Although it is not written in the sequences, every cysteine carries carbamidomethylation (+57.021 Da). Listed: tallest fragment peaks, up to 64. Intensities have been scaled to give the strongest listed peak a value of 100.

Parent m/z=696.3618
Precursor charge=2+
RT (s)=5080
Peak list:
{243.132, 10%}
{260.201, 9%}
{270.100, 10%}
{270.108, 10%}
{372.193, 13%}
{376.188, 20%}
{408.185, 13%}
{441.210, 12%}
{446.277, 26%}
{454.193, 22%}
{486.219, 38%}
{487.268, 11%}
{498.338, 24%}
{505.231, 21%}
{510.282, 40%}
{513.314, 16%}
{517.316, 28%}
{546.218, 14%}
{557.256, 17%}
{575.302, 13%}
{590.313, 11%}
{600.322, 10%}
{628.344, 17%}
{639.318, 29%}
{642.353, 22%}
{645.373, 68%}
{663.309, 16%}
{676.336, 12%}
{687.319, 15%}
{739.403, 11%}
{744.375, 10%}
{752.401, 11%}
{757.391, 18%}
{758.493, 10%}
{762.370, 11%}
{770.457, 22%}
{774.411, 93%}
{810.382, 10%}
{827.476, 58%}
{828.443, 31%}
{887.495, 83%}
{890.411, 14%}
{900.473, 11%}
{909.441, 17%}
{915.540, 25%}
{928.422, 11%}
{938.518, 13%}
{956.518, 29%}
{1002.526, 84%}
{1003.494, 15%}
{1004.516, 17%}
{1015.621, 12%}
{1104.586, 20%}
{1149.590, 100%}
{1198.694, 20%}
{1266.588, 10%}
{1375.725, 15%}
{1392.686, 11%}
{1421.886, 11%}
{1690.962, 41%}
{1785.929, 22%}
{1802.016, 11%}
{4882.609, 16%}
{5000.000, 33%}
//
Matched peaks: y2 +LK = 260.201 | y3 +W = 446.277 | y4 +A = 517.316 | y5 +Q = 645.373 | y6 +E = 774.411 | y7 +L = 887.495 | y8 +D = 1002.526 | y9 +F = 1149.590 | y9^2 = 575.302 | b2 +EI = 243.132 | b4 +FD = 505.231 | y5-17 = 628.344 | y6-17 = 757.391 | b3-18 = 372.193 | internal IFD = 376.188 | internal DLEQ = 486.219
Proposed sequence: EIFDLEQAWLK
Estimated confidence: 99%
Molecular formula: C66H98N14O19 | Calculated monoisotopic mass: 1390.7133 Da | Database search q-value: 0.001 | Observed mass: 1390.709 Da

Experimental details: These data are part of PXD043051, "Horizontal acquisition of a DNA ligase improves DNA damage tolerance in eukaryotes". The biological material was derived from Adineta vaga. Experimental condition: material: whole animal soluble protein extract. Peptides were produced with trypsin as the protease. Instrument | timsTOF Pro.